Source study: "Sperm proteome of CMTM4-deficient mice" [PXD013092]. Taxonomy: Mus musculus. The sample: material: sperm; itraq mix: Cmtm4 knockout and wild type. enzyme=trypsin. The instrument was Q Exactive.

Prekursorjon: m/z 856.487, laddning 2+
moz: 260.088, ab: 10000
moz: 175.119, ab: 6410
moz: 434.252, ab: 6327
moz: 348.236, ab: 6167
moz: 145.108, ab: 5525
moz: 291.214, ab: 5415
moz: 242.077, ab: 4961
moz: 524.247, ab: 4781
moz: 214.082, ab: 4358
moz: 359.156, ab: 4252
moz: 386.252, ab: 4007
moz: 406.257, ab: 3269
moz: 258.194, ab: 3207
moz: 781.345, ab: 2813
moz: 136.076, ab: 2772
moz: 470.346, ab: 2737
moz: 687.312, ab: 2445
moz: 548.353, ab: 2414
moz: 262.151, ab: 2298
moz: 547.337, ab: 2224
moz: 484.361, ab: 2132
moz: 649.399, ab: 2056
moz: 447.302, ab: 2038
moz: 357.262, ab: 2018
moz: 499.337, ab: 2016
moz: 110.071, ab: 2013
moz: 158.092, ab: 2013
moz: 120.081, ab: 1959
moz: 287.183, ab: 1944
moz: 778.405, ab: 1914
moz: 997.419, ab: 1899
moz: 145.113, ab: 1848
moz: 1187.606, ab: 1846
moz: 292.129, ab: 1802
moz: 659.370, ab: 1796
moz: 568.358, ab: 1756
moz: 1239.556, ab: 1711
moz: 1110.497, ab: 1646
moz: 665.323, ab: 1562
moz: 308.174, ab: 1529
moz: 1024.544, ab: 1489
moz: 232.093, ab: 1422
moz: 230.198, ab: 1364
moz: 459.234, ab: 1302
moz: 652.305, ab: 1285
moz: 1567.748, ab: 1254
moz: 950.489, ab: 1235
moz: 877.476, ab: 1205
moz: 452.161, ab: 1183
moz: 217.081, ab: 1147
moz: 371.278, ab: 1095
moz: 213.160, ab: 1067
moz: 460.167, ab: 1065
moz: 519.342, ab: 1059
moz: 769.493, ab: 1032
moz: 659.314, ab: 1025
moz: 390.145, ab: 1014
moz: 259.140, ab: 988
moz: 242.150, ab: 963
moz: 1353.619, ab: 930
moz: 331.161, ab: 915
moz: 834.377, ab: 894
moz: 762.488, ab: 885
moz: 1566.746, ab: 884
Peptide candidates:
  (+144.10)-LQLC(+57.02)YQLTTVGK(+144.10) | very strong
Chemical formula: C71[13C]6H130N18[15N]2O21S; Monoisotopic mass: 1710.9582 Da; Protein's organism: Mus musculus; Neutral mass: 1710.959 Da
Fragment matches: 348.236 = y2, 145.108 = whole tag, 291.214 = y1, 386.252 = b2, 258.194 = b1, 136.076 = imm. Y, 548.353 = y4, 649.399 = y5, 447.302 = y3, 499.337 = b3, 659.370 = b4, 230.198 = a1, 950.489 = b6, 452.161 = int. C(+57.02)YQ, 762.488 = y6